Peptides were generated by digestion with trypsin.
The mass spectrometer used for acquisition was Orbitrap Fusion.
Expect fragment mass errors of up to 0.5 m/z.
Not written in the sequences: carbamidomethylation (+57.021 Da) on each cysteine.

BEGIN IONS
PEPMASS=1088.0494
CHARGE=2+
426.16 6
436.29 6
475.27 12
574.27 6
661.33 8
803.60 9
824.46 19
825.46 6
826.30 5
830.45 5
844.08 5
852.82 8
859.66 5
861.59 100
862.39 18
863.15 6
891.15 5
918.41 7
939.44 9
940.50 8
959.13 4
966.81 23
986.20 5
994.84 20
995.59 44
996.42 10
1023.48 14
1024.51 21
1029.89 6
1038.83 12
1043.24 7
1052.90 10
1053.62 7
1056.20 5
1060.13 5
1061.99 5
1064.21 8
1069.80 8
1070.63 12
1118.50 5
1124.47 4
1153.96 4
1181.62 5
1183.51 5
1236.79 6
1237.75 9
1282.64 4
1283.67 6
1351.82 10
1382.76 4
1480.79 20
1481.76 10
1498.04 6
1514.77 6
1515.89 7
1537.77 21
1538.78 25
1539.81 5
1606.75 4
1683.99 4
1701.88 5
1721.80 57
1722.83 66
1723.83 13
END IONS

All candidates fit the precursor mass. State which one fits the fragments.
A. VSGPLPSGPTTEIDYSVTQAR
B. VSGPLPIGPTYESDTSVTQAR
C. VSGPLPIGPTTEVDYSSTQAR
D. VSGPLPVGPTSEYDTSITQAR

Final answer: A, VSGPLPSGPTTEIDYSVTQAR. Counting the matched b and y ions gives 19 for A, 10 for B, 7 for C and 9 for D.

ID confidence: 99%
Peaks accounted for:
y4 475.27
y5 574.27
y6 661.33
y7 824.46
y8 939.44
y10 1181.62
y11 1282.64
y13 1480.79
y14 1537.77
y16 1721.80
y16++ 861.59
y18++ 966.81
y20++ 1038.83
b13 1236.79
b14 1351.82
b15 1514.77
y15-H2O 1606.75
b5-H2O 436.29
y7 13C 825.46
y13 13C 1481.76
b15 13C 1515.89
y14 13C 1538.78
y16 13C 1722.83